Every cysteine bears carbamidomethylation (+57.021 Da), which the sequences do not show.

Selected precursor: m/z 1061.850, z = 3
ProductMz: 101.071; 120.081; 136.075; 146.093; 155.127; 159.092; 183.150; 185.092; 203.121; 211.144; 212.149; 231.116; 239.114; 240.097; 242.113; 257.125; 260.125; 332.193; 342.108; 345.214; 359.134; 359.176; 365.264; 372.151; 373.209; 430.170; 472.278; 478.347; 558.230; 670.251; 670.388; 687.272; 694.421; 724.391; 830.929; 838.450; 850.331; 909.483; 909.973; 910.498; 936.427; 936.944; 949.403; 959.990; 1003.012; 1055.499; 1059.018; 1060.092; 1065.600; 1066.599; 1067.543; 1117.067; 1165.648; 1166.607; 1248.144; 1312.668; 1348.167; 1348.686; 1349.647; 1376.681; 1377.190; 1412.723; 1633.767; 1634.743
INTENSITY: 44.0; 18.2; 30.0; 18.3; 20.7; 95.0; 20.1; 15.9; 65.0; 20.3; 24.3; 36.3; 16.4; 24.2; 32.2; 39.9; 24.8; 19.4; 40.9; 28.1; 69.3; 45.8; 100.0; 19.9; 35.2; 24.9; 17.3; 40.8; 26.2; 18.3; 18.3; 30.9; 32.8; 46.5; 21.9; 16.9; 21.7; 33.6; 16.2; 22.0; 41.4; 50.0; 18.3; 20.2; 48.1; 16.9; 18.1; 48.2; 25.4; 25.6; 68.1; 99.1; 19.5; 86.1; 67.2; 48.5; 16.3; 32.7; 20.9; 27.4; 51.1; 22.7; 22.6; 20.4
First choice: WGDAGAEYVVESTGVFTTM[Oxidation]EKAGAHLQGGAK
Assignment confidence: very likely
Not ruled out: none
Formula: C139H211N37O47S
Calculated mass: 3182.4979 Da
Intensity explained: 20%
Bond coverage: 9 of 30
Protein: Glyceraldehyde-3-phosphate dehydrogenase (GAPDH, P04406)
Measured neutral mass: 3182.528 Da
Residues whose order the peaks leave open: W1-D3, G5-A6, V10-K21, G23-Q27, G28-K31
Assigned peaks: immonium W at 159.09; b3 at 359.13; immonium Q at 101.07; y10 at 909.48; b7 at 687.27; immonium Y at 136.08; b6 at 558.23; b4 at 430.17; b8 at 850.33; y4 at 332.19; b9 at 949.40; immonium F at 120.08; y9 at 838.45

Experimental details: The sample was taken from Homo sapiens. Recorded for this sample: material: prostate tissue, FFPE radical prostatectomy; method: Super-SILAC spike-in standard, Q Exactive; extract: whole cell protein extract, FASP digest, SAX fractionation. Digestion was done with trypsin. Fragmentation technique: HCD.